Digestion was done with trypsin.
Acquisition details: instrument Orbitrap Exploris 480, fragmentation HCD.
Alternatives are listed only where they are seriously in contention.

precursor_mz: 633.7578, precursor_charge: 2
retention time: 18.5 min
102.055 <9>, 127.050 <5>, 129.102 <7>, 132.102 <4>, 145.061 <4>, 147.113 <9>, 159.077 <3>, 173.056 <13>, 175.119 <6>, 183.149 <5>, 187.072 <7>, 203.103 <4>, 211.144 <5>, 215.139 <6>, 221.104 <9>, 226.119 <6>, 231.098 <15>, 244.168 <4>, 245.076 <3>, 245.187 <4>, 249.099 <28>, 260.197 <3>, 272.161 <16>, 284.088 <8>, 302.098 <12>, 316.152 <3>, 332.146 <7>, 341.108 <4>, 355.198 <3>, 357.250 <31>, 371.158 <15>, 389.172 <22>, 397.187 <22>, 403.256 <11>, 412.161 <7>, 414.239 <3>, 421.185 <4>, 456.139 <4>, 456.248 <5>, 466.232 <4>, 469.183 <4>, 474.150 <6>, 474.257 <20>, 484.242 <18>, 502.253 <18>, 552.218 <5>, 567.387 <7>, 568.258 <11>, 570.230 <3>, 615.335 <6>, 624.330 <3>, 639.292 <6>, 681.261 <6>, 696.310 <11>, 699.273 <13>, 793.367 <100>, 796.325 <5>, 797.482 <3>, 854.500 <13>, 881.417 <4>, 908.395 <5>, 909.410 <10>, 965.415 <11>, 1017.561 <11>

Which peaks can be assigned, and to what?
y1 +R at 175.119, y3 +MD at 421.185, y4 +F at 568.258, y5 +A at 639.292, y6 +G at 696.310, y7 +P at 793.367, y7^2+ at 397.187, y8 +D at 908.395, y9 +G at 965.415, b2 +GD at 173.056, b3 +E at 302.098, b5 +GD at 474.150, b3-H2O at 284.088, b4-H2O at 341.108, b5-H2O at 456.139, a2 at 145.061, internal PGA at 226.119, immonium E at 102.055

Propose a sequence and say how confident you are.
GDEGDPGAFMDR, 99%

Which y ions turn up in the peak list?
y1, y3, y4, y5, y6, y7, y8 and y9.

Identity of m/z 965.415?
For m/z 965.415, the assignment is y9: the last 9 residues (GDPGAFMDR), charge 1+.

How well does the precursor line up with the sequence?
Error +2.2 ppm vs. calculated m/z 633.7564.

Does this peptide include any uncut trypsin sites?
No.